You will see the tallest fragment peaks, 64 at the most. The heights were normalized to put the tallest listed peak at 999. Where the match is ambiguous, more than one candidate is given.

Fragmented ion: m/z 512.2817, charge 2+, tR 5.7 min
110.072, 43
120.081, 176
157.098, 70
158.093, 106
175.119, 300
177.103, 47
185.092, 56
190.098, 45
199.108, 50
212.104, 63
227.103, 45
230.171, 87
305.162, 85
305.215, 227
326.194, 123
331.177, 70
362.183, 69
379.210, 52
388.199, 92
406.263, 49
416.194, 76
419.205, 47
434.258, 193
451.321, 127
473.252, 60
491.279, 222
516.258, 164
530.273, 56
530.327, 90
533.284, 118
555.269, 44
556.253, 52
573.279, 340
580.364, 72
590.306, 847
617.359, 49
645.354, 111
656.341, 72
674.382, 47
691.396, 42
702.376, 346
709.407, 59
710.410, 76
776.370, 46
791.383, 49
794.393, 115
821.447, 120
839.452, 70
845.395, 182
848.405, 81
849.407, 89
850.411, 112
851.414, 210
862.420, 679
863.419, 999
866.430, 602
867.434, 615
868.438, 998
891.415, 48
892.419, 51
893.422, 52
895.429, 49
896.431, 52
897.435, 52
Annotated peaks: y1 +R 175.119, y3 +GF 379.210, y5 +PG 533.284, y6 +G 590.306, b1 +[TMTpro]-E 434.258, b2 +G 491.279, b4 +PG 645.354, b5 +G 702.376, y1-NH3 158.093, y2-NH3 305.162, y3-NH3 362.183, y4-NH3 419.205, y5-NH3 516.258, y6-NH3 573.279, a1 406.263, a4 617.359, a5 674.382, internal GPG 212.104, F immonium 120.081, intact tag 305.215
Possible identities: {"[TMTpro]-EGPGGFR": "95%"}
Precursor mass error: +1.8 ppm
Matched intensity: 35%
Backbone bonds with an ion: 5 of 6

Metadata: This sample is of Mus musculus origin. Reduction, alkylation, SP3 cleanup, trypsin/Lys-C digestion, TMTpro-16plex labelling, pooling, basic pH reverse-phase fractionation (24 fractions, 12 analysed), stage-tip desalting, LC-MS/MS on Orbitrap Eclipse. Sample conditions: multiplex: pooled TMTpro-16plex channels of mixed experimental conditions. Enzyme: trypsin. Mass spectrometer: Orbitrap Eclipse. Fragmentation method: HCD.